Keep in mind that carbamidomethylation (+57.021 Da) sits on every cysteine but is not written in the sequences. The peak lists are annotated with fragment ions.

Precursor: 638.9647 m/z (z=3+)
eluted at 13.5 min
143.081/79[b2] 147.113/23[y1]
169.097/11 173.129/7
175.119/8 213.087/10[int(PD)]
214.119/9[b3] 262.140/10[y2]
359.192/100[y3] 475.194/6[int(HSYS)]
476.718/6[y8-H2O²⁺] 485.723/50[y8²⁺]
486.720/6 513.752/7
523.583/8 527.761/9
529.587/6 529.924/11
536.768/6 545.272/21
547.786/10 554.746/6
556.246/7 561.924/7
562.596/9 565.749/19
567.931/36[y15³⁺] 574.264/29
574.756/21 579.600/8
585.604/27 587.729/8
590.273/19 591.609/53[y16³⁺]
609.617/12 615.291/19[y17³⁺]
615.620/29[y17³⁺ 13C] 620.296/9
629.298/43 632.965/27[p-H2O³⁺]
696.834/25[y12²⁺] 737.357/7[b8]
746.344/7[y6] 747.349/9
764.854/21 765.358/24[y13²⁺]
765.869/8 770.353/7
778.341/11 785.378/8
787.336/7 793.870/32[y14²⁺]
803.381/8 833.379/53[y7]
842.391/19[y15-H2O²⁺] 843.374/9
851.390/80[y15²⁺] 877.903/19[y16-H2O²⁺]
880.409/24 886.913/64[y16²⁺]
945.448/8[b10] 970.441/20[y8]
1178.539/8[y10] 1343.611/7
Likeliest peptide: AAADGHTIAHHSYSHPDK
ID confidence: 99%
Modified residues: none; Theoretical neutral mass: 1913.8769 Da; Mass error: -2.4 ppm; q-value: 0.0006; Observed mass: 1913.872 Da

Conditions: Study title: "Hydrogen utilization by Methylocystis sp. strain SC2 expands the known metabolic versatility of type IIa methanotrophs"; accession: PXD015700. The sample derives from Methylocystis hydrogenophila. Sample details: strain: SC2; material: cells. Digestion was done with trypsin. Spectra were acquired on Q Exactive.